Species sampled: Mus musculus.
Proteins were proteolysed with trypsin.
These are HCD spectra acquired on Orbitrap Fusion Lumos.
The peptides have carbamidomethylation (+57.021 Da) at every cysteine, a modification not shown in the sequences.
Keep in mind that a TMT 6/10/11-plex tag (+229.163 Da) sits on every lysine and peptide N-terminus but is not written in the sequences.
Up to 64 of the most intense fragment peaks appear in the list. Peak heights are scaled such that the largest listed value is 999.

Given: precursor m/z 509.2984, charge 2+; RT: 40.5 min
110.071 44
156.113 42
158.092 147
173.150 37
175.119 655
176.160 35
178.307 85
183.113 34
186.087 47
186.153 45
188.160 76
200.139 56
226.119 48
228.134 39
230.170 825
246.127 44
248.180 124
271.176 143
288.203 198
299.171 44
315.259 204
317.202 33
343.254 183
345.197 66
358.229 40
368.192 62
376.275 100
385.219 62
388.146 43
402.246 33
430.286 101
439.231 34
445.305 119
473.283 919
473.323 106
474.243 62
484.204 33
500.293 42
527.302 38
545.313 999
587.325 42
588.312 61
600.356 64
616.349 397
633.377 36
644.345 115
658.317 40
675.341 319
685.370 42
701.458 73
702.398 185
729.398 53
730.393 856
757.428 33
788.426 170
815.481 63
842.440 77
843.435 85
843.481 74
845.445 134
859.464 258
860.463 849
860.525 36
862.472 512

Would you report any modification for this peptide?
Modifications to report: none.

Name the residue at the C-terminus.
Arginine [R].

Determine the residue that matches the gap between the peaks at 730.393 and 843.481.
The residue mass of leucine or isoleucine (L/I) is 113.084, which matches the gap of 113.088.

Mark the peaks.
mz,ion
175.119,y1 +R
288.203,y2 +L
402.246,y3 +N
473.283,y4 +A
588.312,y5 +D
675.341,y6 +S
343.254,b1 +I
430.286,b2 +S
545.313,b3 +D
616.349,b4 +A
730.393,b5 +N
843.481,b6 +L
158.092,y1-NH3
271.176,y2-NH3
385.219,y3-NH3
658.317,y6-NH3
527.302,b3-H2O
315.259,a1
702.398,a5
815.481,a6
500.293,p-H2O(2+)
186.087,int. AN
200.139,int. NL-CO
228.134,int. NL
299.171,int. ANL
388.146,int. SDAN
230.170,tag ion

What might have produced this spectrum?
ISDANLR (99%)

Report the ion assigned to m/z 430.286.
m/z 430.286, ion b2, the first 2 residues (IS), charge 1+.

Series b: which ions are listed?
b1, b2, b3, b4, b5 and b6.

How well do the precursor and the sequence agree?
Calculated m/z: 509.2982; error: +0.5 ppm.